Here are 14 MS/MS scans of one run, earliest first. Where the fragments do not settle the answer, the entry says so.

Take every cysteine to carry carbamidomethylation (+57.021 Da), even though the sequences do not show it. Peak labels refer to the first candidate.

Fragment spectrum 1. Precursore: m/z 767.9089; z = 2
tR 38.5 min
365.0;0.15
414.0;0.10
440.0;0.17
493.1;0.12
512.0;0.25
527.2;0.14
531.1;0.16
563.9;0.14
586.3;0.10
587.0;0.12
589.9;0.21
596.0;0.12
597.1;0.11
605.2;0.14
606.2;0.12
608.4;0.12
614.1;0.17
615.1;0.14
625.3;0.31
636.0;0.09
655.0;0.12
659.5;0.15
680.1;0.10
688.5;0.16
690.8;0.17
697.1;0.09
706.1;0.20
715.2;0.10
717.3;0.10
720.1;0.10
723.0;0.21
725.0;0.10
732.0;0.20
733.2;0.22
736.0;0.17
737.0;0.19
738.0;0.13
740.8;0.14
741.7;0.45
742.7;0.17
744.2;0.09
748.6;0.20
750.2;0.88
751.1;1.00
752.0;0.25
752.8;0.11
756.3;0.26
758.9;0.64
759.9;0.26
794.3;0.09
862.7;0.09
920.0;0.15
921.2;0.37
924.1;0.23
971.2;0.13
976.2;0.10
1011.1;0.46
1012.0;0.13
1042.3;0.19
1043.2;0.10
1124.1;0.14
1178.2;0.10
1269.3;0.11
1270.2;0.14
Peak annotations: 531.1 [y5] | 493.1 [b4] | 758.9 [prec-H2O++]
Peptide call: HQNIAAAQAVADAVR (confidence 90%)

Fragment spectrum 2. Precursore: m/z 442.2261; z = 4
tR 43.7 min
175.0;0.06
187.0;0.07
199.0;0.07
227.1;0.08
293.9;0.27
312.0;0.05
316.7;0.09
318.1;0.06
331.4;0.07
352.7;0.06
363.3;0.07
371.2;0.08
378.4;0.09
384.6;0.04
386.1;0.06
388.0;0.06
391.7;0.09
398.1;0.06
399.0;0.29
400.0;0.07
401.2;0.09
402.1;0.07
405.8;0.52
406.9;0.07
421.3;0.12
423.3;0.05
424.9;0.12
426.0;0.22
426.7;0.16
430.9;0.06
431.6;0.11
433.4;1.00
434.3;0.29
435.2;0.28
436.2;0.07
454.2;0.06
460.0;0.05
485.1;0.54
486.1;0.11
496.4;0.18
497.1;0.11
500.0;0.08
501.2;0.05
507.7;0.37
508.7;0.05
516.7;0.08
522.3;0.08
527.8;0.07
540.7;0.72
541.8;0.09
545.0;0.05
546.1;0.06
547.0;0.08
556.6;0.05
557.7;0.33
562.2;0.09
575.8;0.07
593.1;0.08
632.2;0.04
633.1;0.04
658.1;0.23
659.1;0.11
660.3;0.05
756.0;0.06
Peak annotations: 175.0 [y1] | 562.2 [y4] | 391.7 [y6++] | 497.1 [y8++] | 575.8 [y10++] | 501.2 [b5]
Peptide call: GAVCLDGTLPGYHLHR (confidence 90%)

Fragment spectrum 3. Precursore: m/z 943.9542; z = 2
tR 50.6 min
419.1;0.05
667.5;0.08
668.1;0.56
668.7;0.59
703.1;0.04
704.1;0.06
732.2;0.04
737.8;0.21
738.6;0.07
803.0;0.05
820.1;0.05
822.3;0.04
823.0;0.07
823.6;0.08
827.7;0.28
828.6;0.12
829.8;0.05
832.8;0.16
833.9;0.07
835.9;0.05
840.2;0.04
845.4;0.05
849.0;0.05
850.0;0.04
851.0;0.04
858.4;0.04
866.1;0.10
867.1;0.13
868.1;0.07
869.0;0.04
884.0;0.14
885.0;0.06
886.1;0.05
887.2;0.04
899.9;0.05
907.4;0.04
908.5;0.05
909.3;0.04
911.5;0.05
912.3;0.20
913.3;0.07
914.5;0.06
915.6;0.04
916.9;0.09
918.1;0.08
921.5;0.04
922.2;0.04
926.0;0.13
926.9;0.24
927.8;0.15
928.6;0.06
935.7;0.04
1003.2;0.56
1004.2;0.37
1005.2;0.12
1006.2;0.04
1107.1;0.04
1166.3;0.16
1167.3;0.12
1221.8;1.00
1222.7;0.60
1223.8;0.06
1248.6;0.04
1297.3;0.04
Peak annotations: 419.1 [y4] | 732.2 [y7] | 1003.2 [y10] | 1166.3 [y11] | 1297.3 [y12] | 884.0 [b8] | 703.1 [b7-H2O] | 704.1 [b7-NH3] | 866.1 [b8-H2O] | 867.1 [b8-NH3] | 868.1 [b8-NH3 13C] | 885.0 [b8 13C] | 1004.2 [y10 13C] | 1167.3 [y11 13C]
Peptide call: LGM[Oxidation]GTNMYPSSSLLGQSK (confidence 45%) or LGMGTNM[Oxidation]YPSSSLLGQSK (confidence 40%)
The site of the modification is ambiguous.

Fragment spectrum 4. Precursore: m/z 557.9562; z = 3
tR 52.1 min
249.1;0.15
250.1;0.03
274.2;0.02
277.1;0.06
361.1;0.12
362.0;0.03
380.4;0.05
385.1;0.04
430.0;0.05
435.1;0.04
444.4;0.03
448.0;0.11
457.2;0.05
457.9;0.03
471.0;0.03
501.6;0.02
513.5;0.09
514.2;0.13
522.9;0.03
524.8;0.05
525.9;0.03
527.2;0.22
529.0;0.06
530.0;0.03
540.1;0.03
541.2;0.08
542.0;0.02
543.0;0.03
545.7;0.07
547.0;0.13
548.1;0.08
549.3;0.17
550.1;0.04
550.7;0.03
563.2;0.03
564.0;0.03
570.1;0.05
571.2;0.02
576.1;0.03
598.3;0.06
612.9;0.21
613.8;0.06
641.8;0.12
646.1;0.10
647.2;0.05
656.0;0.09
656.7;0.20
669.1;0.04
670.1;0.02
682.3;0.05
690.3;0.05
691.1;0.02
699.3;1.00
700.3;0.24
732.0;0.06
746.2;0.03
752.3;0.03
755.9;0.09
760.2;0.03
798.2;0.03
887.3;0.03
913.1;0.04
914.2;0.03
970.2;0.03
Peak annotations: 361.1 [y3] | 448.0 [y4] | 547.0 [y5] | 646.1 [y6] | 514.2 [b9++] | 612.9 [b11++] | 656.7 [b12++] | 362.0 [y3 13C]
Peptide call: VQLEDDNVLVVSGER (confidence 90%)

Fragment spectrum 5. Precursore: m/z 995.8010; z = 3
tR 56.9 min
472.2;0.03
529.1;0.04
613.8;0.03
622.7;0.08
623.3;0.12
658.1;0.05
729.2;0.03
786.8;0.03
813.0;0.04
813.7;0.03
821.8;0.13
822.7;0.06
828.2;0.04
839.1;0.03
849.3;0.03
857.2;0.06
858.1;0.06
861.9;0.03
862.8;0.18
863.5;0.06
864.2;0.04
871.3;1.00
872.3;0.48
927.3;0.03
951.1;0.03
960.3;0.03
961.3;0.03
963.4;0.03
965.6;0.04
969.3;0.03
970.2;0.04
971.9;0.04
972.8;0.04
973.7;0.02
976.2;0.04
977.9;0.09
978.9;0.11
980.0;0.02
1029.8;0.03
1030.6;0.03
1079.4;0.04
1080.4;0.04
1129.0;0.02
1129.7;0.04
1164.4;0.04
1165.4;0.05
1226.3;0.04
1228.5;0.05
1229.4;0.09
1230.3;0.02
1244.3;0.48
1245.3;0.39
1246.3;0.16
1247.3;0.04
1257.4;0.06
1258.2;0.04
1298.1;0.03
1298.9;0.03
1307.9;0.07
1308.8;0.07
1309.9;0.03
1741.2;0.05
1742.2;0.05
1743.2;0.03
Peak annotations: 472.2 [y4] | 529.1 [y5] | 658.1 [y6] | 729.2 [y7] | 828.2 [y8] | 927.3 [y9] | 1244.3 [y12] | 623.3 [y12++] | 1298.1 [y24++] | 821.8 [b15++] | 871.3 [b16++] | 1029.8 [b19++] | 1079.4 [b20++] | 1129.0 [b21++] | 1164.4 [b22++] | 1229.4 [b23++] | 1257.4 [b24++] | 1307.9 [b25++] | 1226.3 [y12-H2O] | 862.8 [b16-NH3++ or b16-H2O++] | 1245.3 [y12 13C]
Peptide call: GAM[Oxidation]DPSNYYAHGYQAVPGYVVAEGTPVR (confidence 90%)

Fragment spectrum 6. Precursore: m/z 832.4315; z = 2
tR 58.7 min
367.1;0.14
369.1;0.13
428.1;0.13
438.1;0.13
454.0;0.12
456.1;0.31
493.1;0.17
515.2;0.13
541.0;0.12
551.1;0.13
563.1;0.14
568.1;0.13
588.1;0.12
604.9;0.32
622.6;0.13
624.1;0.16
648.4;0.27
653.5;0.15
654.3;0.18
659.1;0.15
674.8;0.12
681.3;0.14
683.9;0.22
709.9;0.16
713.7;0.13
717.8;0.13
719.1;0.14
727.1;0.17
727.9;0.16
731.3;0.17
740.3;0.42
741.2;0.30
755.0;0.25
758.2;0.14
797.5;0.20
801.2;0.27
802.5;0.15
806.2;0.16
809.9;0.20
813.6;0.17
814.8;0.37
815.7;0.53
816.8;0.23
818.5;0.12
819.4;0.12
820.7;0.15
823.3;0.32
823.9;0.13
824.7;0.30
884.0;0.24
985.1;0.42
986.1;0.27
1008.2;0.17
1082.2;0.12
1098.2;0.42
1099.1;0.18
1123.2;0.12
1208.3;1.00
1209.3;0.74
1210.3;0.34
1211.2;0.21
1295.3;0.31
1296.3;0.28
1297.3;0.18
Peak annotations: 367.1 [y3] | 454.0 [y4] | 541.0 [y5] | 654.3 [y6] | 1208.3 [y12] | 604.9 [y12++] | 1295.3 [y13] | 740.3 [y15++] | 369.1 [b4] | 456.1 [b5] | 1123.2 [b12] | 438.1 [b5-H2O] | 428.1 [a5] | 823.3 [prec-H2O++] | 1209.3 [y12 13C] | 1296.3 [y13 13C]
Peptide call: AILASPGDGDLLSSYGK (confidence 99%)

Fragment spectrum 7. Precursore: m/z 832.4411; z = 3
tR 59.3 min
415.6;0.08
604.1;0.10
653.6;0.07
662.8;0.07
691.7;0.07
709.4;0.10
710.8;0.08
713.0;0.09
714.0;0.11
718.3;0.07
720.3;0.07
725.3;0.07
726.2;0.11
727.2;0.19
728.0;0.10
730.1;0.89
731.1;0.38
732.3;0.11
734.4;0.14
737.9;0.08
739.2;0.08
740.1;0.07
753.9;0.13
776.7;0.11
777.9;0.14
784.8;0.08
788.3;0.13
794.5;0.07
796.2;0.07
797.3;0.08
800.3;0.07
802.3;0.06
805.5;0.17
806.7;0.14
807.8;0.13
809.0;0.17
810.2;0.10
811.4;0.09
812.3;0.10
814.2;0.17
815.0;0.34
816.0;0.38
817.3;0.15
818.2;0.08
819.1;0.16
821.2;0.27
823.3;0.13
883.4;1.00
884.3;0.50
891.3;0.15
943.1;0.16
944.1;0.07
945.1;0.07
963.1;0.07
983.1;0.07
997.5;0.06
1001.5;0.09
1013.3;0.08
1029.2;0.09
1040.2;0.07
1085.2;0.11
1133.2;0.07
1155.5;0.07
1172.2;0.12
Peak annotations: 730.1 [y6] | 943.1 [y8] | 734.4 [y14++] | 784.8 [y15++] | 1013.3 [y20++] | 1085.2 [b12] | 1172.2 [b13] | 691.7 [b15++] | 776.7 [b17++] | 883.4 [b19++] | 713.0 [y6-NH3] | 727.2 [b16++ or b8] | 731.1 [y6 13C] | 944.1 [y8 13C]
Peptide call: IISGVAEGVTTGSPIAVNVPNTDQR (confidence 90%)

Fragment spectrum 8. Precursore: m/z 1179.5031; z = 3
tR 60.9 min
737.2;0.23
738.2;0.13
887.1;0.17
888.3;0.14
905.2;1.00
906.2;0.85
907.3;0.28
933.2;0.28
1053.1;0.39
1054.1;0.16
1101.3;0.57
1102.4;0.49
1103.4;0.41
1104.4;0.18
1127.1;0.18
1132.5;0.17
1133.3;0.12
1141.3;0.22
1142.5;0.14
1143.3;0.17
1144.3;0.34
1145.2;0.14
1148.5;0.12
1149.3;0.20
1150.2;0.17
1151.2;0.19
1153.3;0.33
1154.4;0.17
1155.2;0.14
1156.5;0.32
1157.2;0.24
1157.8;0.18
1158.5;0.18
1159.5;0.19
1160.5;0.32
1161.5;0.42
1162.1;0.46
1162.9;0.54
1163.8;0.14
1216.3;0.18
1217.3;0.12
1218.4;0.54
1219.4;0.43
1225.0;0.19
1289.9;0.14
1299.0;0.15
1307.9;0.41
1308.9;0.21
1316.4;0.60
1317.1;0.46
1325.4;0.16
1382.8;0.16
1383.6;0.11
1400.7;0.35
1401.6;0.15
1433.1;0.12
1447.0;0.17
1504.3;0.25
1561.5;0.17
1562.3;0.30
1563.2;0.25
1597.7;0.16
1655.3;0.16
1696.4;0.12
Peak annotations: 737.2 [y7] | 905.2 [y9] | 1101.3 [y11] | 1216.3 [y12] | 1053.1 [y19++] | 1316.4 [b22++] | 1400.7 [b24++] | 1562.3 [b27++] | 1597.7 [b28++] | 1160.5 [y21++ or b19++] | 1218.4 [b20++ or b10] | 1504.3 [y27++ or b26-H2O++] | 1561.5 [y15 or y28++] | 738.2 [y7 13C] | 1217.3 [y12 13C]
Peptide call: NNWDDEDAEEDVKDNWDDDDPVPAPEPAPVK (confidence 90%)

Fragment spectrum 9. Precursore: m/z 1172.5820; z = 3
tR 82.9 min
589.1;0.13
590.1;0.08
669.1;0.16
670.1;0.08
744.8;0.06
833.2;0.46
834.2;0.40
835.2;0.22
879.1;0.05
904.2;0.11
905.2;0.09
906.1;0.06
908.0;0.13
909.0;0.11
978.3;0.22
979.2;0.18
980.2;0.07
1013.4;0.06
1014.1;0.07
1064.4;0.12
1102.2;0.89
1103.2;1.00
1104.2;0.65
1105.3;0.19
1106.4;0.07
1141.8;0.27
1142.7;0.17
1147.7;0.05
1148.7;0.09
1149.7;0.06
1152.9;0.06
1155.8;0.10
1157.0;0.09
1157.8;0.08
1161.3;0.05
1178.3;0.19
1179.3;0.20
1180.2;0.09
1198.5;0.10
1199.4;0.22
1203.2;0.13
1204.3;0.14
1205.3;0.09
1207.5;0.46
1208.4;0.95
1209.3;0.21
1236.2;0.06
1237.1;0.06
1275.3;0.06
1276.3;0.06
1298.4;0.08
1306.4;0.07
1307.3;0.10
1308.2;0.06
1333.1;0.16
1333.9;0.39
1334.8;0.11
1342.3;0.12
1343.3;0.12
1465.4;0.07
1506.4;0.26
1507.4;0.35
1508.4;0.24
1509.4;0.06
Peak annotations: 589.1 [y5] | 833.2 [y7] | 1102.2 [y10] | 1203.2 [y11] | 669.1 [b7] | 879.1 [b9] | 978.3 [b10] | 1178.3 [b12] | 1506.4 [b15] | 1013.4 [b20++] | 1064.4 [b21++] | 1207.5 [b24++] | 1342.3 [b27++] | 1198.5 [b24-H2O++] | 1333.1 [b27-H2O++] | 904.2 [y8 or y17++] | 670.1 [b7 13C]
Peptide call: [Acetyl]-SAAAAVRPLVTVQTVDSDMATDATPTAPFPDVMK (confidence 90%)

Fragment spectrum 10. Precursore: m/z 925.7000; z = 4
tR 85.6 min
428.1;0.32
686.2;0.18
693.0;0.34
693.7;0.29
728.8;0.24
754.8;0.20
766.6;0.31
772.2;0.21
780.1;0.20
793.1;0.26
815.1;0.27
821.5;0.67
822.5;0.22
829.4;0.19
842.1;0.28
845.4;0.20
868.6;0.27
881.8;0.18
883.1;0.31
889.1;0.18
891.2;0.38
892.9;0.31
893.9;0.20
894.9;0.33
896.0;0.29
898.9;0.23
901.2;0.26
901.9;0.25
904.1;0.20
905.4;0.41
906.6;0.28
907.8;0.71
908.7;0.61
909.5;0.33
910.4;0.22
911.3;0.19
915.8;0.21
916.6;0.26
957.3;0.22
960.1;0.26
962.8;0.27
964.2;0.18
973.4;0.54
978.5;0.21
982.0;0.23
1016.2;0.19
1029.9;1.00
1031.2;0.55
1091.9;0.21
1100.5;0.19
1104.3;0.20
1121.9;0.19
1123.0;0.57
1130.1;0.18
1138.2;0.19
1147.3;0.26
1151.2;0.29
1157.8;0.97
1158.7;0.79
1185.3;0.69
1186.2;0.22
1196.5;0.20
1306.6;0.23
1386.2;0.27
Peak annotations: 428.1 [y4] | 793.1 [y14++] | 821.5 [y15++] | 772.2 [b7] | 973.4 [b17++] | 1029.9 [b18++] | 1123.0 [b20++] | 1306.6 [b24++] | 883.1 [b16-H2O++]
Peptide call: VMTILDVLSNHSVDEEYLGQAPEASWEEEPAIK (confidence 90%)

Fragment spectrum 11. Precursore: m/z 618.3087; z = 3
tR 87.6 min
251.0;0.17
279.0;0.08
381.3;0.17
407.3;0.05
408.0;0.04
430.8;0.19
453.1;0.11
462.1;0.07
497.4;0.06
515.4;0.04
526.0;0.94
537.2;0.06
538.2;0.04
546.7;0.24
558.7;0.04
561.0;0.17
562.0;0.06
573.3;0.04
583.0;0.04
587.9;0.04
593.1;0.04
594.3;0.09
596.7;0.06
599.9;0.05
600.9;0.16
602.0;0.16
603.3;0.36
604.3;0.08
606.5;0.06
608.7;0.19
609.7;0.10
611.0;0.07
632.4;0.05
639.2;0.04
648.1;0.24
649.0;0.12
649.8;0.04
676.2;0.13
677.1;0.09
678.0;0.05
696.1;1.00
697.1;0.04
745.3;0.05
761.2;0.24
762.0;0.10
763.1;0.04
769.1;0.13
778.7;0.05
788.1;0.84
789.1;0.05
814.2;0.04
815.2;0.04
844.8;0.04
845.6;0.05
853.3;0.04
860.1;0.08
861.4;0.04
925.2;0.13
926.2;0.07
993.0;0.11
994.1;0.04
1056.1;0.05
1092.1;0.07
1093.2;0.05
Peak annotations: 462.1 [y4] | 648.1 [y5] | 761.2 [y6] | 381.3 [y6++] | 430.8 [y7++] | 573.3 [y10++] | 788.1 [y14++] | 279.0 [b2] | 546.7 [b10++] | 603.3 [b11++] | 696.1 [b12++] | 251.0 [a2] | 594.3 [b11-H2O++ or b5] | 860.1 [y7 or y15-H2O++] | 649.0 [y5 13C] | 762.0 [y6 13C]
Peptide call: DYPFANDGLVLWDSIK (confidence 99%)

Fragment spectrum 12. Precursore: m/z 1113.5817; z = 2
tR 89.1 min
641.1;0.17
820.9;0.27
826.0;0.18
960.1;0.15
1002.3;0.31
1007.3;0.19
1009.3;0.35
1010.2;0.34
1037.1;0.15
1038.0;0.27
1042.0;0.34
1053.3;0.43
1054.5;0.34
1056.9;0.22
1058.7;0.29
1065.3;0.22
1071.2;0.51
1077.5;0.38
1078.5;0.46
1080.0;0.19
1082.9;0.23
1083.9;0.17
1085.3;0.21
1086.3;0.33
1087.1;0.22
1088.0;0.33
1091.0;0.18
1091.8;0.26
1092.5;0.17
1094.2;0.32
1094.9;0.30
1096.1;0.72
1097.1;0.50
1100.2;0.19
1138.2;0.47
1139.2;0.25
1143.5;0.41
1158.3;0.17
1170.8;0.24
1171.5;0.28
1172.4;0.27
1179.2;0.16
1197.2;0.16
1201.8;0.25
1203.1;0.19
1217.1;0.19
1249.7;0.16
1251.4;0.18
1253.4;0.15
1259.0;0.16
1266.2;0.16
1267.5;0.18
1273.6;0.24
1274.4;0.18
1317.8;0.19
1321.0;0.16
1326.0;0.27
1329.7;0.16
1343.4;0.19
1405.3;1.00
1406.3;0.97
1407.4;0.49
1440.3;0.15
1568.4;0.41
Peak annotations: 1009.3 [y9] | 1138.2 [y10] | 1251.4 [y11] | 1405.3 [y13] | 1568.4 [y14] | 820.9 [b7] | 1088.0 [b10] | 641.1 [b6-NH3] | 1139.2 [y10 13C] | 1406.3 [y13 13C]
Peptide call: QSIAEEYPGLEPVLDDLLPK (confidence 90%)

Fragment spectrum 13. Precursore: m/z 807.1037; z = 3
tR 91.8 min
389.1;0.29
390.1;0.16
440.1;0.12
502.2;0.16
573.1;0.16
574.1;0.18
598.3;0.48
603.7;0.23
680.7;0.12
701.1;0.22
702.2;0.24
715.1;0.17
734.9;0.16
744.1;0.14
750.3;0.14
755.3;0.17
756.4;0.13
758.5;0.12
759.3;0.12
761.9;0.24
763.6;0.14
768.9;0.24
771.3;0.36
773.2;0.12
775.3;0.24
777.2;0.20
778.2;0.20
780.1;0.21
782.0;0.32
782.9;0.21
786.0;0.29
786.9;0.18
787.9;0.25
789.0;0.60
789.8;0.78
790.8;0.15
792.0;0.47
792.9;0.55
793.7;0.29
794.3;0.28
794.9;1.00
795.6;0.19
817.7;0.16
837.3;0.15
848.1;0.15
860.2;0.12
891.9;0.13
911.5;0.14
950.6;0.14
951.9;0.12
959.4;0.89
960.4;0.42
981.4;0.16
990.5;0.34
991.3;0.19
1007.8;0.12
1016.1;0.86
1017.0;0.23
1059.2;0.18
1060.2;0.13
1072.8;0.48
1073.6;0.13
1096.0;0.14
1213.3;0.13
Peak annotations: 389.1 [y3] | 502.2 [y4] | 573.1 [y5] | 701.1 [y6] | 1059.2 [y10] | 789.0 [y15++] | 911.5 [y18++] | 990.5 [y20++] | 440.1 [b5] | 598.3 [b7] | 680.7 [b15++] | 782.0 [b17++] | 959.4 [b21++] | 1016.1 [b22++] | 1072.8 [b23++] | 1060.2 [y10 13C]
Peptide call: AGVLVGTGMGGLTVFSDGVQALIEK (confidence 90%)

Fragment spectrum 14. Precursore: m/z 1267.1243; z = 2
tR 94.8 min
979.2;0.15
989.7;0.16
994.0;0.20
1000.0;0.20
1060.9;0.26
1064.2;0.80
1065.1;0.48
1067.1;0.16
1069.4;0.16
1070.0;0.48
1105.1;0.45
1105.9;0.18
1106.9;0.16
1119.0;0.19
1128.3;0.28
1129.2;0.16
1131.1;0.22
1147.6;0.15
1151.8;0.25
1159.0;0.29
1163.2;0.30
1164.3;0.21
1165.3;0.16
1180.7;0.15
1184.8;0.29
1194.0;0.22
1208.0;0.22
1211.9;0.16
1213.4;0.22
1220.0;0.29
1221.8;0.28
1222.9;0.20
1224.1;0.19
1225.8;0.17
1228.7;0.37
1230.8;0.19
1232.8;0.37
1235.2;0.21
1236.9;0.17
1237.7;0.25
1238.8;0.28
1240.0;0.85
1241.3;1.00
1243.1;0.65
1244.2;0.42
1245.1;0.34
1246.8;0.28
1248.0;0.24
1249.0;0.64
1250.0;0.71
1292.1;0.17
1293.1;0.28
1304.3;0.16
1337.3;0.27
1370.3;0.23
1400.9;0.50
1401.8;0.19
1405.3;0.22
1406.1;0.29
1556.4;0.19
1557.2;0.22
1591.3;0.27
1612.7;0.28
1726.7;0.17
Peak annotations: 1064.2 [y10] | 1163.2 [y11] | 1405.3 [y13] | 1128.3 [b10] | 1241.3 [b11] | 1370.3 [b12] | 1556.4 [b14] | 1065.1 [y10 13C] | 1129.2 [b10 13C] | 1164.3 [y11 13C] | 1557.2 [b14 13C]
Peptide call: NLDETVLDEVIEVSSEEAIETAK (confidence 60%)

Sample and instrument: Proteolysis was carried out with trypsin. These are CID spectra. MS2 resolution: low (0.5 m/z tolerance).